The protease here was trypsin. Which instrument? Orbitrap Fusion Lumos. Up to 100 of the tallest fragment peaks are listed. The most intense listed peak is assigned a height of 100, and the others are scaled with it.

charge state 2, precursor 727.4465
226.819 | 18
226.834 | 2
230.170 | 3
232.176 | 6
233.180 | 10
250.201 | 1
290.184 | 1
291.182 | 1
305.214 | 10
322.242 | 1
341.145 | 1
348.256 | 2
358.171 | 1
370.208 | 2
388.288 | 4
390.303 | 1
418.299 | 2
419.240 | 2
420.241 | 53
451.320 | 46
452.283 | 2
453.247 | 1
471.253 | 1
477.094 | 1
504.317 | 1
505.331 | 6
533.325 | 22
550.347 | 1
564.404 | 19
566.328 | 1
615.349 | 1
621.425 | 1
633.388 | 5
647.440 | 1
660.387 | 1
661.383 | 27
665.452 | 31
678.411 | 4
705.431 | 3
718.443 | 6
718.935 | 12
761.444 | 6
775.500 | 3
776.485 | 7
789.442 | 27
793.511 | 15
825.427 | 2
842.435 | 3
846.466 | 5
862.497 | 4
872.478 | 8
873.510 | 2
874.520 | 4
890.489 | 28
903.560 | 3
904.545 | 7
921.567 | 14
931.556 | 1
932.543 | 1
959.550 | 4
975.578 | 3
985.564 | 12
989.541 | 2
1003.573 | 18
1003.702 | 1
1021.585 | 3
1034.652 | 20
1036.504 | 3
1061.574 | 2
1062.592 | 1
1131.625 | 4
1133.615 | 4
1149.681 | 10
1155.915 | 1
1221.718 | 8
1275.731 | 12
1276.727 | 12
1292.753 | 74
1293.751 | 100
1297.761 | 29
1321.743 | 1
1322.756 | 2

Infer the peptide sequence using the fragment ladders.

Neutral mass 1452.878 Da (precursor m/z 727.4465, 2+).

Take water plus a proton (19.018) as the start and read the y series from the C-terminus:
y1 451.320: +432.302 = K(+304.21)
y2 564.404: +113.084 = L/I
y3 665.452: +101.048 = T
y4 793.511: +128.059 = Q
y5 921.567: +128.056 = Q
y6 1034.652: +113.085 = L/I
How far from the last y ion to MH+? 419.23 = D with the terminal +304.21

From a start of one proton (1.007), the b ions read from the N-terminal end:
b1 420.241: +419.234 = D with the terminal +304.21
b2 533.325: +113.084 = L/I
b3 661.383: +128.058 = Q
b4 789.442: +128.059 = Q
b5 890.489: +101.047 = T
b6 1003.573: +113.084 = L/I
End of the b ladder to MH+ - H2O: 432.30 = K(+304.21)

[TMTpro]-DIQQTIK[TMTpro] is the matched peptide, and its calculated mass is 1452.880 Da. Telling L from I takes more than these masses.

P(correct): 0.99
Annotation: 420.241 = b1; 451.320 = y1; 665.452 = y3; 890.489 = b5; 661.383 = b3; 789.442 = b4; 533.325 = b2; 1034.652 = y6; 564.404 = y2; 1003.573 = b6; 793.511 = y4; 921.567 = y5; 718.935 = parent-NH3²⁺; 985.564 = b6-H2O; 305.214 = cleaved tag; 872.478 = b5-H2O; 776.485 = y4-NH3; 904.545 = y5-NH3; 718.443 = parent-H2O²⁺; 505.331 = a2; 761.444 = a4; 633.388 = a3; 862.497 = a5; 975.578 = a6; 775.500 = y4-H2O; 903.560 = y5-H2O; 370.208 = IQQ internal; 452.283 = y5-H2O²⁺; 647.440 = y3-H2O; 358.171 = QQT internal; 471.253 = IQQT internal